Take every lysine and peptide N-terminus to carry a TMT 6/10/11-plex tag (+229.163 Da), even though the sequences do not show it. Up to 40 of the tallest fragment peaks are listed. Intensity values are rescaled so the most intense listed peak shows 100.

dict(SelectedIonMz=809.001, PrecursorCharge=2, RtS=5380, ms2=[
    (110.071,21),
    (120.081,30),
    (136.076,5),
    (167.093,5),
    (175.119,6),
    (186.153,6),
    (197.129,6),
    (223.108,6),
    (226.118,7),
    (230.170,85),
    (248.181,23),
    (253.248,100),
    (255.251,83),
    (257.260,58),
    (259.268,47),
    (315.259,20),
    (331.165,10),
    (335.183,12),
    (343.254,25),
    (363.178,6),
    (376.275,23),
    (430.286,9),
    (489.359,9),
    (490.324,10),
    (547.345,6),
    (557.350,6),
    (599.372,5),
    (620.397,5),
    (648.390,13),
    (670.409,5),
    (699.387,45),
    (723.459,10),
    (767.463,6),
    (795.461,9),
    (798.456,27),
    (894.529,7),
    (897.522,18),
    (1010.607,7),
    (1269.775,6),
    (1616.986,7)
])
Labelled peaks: 376.28 is y1 +K, 489.36 is y2 +L, 723.46 is y4 +SF, 343.25 is b1 +I, 490.32 is b2 +F, 547.35 is b3 +G, 648.39 is b4 +T, 795.46 is b5 +F, 894.53 is b6 +V, 315.26 is a1, 620.40 is a4, 767.46 is a5, 1616.99 is precursor, 120.08 is immonium F, 230.17 is cleaved tag
Peptide candidates:
1. IFGTFVSFLK (confidence 90%)
Formula: C75[13C]8H127N13[15N]2O17; Cleavages seen: 8 of 9; Protein: Glutathione S-transferase dhar2 (KIW84_066386, A0A9D5ADR7); Protein positions: 124-133; Species: Pisum sativum; Stretches of unproven order: S7-F8

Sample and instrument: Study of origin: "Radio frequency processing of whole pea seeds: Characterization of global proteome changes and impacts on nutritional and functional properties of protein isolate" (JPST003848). Species sampled: Lathyrus oleraceus subsp. oleraceus. Sample details: material: seed protein isolate. Proteolysis was carried out with trypsin. MS/MS acquired on Q Exactive.